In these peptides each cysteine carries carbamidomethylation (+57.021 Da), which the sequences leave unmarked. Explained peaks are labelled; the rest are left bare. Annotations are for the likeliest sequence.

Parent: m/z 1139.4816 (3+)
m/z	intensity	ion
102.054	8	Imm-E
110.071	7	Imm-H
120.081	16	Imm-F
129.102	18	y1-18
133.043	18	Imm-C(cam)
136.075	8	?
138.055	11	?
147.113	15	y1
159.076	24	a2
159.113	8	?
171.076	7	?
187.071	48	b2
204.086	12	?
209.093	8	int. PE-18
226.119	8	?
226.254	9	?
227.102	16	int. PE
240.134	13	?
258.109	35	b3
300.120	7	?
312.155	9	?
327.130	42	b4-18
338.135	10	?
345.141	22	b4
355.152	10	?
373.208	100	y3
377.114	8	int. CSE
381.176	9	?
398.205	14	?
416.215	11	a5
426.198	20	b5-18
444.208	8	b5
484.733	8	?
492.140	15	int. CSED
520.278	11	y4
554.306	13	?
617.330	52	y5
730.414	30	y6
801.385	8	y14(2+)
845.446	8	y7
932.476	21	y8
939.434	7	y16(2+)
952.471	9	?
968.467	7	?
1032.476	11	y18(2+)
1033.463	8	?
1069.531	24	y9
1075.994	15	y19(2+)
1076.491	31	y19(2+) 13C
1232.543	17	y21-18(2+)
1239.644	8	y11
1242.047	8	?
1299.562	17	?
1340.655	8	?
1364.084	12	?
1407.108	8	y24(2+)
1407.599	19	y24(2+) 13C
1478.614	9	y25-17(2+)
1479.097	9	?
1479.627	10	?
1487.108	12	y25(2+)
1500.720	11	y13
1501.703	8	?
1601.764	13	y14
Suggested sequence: GEASVCSEDW(ox)ESGEEFTCTVAHSDLPFPEK
Confidence: 70%
Alternatives: another sequence or form, probability 30%
Observed mass: 3415.423 Da

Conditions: Proteins were subjected to digestion with trypsin. Data acquired on Orbitrap Exploris 480.